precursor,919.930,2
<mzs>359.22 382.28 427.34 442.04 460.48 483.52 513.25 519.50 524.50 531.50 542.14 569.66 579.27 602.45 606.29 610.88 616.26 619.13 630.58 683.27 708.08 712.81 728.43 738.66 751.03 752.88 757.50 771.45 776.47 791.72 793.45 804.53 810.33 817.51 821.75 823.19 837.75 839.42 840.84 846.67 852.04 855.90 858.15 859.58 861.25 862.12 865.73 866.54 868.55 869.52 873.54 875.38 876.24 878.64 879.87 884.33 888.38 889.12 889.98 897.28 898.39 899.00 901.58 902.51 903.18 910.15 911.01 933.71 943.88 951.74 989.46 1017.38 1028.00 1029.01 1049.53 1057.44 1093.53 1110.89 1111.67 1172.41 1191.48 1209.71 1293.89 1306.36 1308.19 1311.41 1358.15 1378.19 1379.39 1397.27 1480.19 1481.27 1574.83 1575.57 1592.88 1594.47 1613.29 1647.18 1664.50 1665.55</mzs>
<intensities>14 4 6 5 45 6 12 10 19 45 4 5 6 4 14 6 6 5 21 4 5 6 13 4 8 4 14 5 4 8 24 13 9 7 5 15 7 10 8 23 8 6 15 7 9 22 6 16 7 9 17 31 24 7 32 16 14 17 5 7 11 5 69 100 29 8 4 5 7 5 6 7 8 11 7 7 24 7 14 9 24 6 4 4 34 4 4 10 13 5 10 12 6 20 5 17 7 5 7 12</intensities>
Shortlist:
- (fo)-LNGNDWC(cam)GTYVATIAR, 0.90
Mods: formylation on the N-terminus and carbamidomethylation on C7 | Formula: C79H119N23O26S | Calculated mass: 1837.8417 Da | Bonds covered: 9 of 15 | Precursor neutral mass: 1837.845 Da
Fragment assignments:
ion	m/z
y3	359.22
b4	427.34
y4	460.48
b5-H2O	524.50
y5	531.50
b5	542.14
y6	630.58
b6	728.43
y7-NH3	776.47
y7	793.45
b7	888.38
y9-H2O	933.71
y9	951.74
y10	1111.67
b10-H2O	1191.48
b10	1209.71

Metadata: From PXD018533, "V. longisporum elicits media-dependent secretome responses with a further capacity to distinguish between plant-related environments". The origin of the sample is Verticillium longisporum. Conditions of this sample: strain: Vl43; material: culture supernatant (exoproteome); medium: simulated xylem medium; time: 4 days in test medium after 4 days pre-culture. The protein sample was treated with trypsin for digestion. Spectra were recorded on LTQ Orbitrap Velos using CID fragmentation. Fragment masses are of low resolution, good to about 0.5 m/z.